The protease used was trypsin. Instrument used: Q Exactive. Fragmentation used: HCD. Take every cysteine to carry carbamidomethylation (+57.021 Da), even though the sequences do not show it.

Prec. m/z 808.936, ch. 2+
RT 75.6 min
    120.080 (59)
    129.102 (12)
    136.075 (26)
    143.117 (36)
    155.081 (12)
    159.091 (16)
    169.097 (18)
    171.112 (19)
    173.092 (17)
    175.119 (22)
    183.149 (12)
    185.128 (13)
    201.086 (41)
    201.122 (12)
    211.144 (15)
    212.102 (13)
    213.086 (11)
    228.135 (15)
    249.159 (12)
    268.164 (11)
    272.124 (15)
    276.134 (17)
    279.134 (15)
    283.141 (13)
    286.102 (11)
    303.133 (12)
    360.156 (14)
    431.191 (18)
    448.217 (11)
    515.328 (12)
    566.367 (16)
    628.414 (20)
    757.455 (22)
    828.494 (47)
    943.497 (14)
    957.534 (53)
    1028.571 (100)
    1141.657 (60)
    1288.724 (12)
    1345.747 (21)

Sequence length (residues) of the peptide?
15 residues.

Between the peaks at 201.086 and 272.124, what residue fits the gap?
The residue matching the gap of 71.038 is alanine (A), residue mass 71.037.

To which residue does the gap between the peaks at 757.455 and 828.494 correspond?
Gap: 71.039 | Match: alanine (A) | Residue mass: 71.037

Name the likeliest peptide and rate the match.
AEAGFLAEAELLNLR 99%

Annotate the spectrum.
120.080: imm. F
173.092: a_2+
175.119: y_1+
185.128: internal LA
201.086: b_2+
228.135: internal LN
272.124: b_3+
276.134: internal AGF
515.328: y_4+
628.414: y_5+
757.455: y_6+
828.494: y_7+
957.534: y_8+
1028.571: y_9+
1141.657: y_10+
1288.724: y_11+
1345.747: y_12+

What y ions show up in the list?
y1, y4, y5, y6, y7, y8, y9, y10, y11 and y12.